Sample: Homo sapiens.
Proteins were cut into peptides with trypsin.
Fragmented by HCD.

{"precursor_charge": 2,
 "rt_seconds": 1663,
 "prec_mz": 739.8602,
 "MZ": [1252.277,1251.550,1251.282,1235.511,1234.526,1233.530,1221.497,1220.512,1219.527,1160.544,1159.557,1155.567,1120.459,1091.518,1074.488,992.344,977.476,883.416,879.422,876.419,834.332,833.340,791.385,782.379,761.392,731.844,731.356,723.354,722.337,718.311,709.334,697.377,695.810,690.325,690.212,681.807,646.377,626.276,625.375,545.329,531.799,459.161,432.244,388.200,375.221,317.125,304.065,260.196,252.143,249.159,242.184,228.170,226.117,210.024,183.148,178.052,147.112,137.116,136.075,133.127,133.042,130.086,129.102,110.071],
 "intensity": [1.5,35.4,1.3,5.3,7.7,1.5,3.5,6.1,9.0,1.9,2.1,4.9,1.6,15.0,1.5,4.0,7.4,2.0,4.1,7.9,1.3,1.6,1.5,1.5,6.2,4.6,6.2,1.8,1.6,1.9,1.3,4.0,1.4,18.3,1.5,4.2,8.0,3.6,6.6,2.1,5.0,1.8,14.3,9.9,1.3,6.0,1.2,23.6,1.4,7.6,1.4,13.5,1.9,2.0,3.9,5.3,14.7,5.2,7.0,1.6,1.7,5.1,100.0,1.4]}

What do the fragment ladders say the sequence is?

A neutral mass of 1477.706 Da follows from the precursor at m/z 739.8602 with charge 2+.

Beginning at water plus a proton (19.018), read the y ions from the C-terminus:
y1 147.112: +128.094 = K
y2 260.196: +113.084 = L/I
y3 375.221: +115.025 = D
y4 432.244: +57.023 = G
y5 545.329: +113.085 = L/I
y6 646.377: +101.048 = T
y7 761.392: +115.015 = D
y8 876.419: +115.027 = D
y9 977.476: +101.057 = T
y10 1091.518: +114.042 = N
y11 1251.550: +160.032 = C(+57.02)
From the final y ion to the full peptide (MH+): 227.16 = a gap, perhaps K + V

The b ions, taken from the N-terminus, build up from a proton (1.007):
b2 228.170: +227.163 = a gap, perhaps K + V
b3 388.200: +160.030 = C(+57.02)
b ion 718.311: +330.111 = unidentified residues
b ion 833.340: +115.029 = D
b ion 1219.527: +386.187 = unidentified residues
Subtracting water and the last b ion from MH+: 241.18 = a gap, perhaps K + L/I

These singly charged ions give only part of the sequence: [gap 227.163]C[+57.0215]NTDDTLGDLK. I and L are not distinguished.

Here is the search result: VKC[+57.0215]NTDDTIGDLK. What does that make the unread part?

227.163 = VK (calculated 227.163)
Total: 1477.708 Da calculated, 1477.706 Da from the precursor.

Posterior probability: 99%
Annotated peaks:
y1-H2O 129.102
y11 1251.550
y2 260.196
y12++ 690.325
y10 1091.518
y1 147.112
y4 432.244
b2 228.170
b3 388.200
b11 1219.527
y6 646.377
y8 876.419
y11-NH3 1234.526
y9 977.476
y7 761.392
y1-NH3 130.086
y12-NH3++ 681.807
y11++ 626.276
y5 545.329
b6 718.311
immonium C(cam) 133.042
b7 833.340
y10-NH3 1074.488
y11-H2O 1233.530
y2-H2O 242.184
y3 375.221